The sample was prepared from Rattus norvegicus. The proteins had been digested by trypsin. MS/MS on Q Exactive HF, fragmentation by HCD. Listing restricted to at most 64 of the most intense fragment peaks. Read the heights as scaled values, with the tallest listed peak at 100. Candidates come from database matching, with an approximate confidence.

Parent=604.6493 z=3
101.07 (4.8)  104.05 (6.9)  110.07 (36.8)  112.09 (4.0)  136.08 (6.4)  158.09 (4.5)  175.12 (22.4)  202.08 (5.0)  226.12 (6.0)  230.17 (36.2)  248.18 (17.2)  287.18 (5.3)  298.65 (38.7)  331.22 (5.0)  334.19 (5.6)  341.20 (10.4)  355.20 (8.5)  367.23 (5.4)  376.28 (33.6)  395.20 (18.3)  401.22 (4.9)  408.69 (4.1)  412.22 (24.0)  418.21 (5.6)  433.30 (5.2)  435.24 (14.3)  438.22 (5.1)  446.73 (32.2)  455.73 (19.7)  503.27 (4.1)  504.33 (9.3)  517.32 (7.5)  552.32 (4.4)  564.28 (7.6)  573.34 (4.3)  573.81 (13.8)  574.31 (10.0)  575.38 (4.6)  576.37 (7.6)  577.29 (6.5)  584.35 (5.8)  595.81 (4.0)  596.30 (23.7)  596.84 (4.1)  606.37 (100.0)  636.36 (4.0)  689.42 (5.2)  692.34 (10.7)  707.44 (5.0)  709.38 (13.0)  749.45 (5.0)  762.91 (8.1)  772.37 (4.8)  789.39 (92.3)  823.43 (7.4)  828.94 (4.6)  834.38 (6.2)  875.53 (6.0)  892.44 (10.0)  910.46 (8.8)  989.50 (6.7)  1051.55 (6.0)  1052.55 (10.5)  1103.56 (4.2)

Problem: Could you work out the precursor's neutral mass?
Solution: A neutral mass of 1810.926 Da follows from (m/z − 1.00728) × 3.

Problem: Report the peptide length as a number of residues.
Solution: Number of residues: 13.

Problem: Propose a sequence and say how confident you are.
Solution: (+229.16)-HNDLNSLPQEPYR (99%)

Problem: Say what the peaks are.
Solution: imm Q at 101.07; imm H at 110.07; imm R-NH3 at 112.09; imm Y at 136.08; y1-NH3 at 158.09; y1 at 175.12; internal NS at 202.08; internal PQ at 226.12; cleaved tag at 230.17; b3++ at 298.65; b1 at 367.23; y6++ at 395.20; b5++ at 412.22; y3-NH3 at 418.21; y3 at 435.24; b6-H2O++ at 446.73; b6++ at 455.73; b7-H2O++ at 503.27; y4 at 564.28; b3 at 596.30; y5 at 692.34; b4 at 709.38; y6-NH3 at 772.37; y6 at 789.39; b5 at 823.43; b6-H2O at 892.44; b6 at 910.46; y8 at 989.50

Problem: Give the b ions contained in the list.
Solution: b1, b3, b4, b5 and b6.

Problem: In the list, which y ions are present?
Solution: y1, y3, y4, y5, y6 and y8.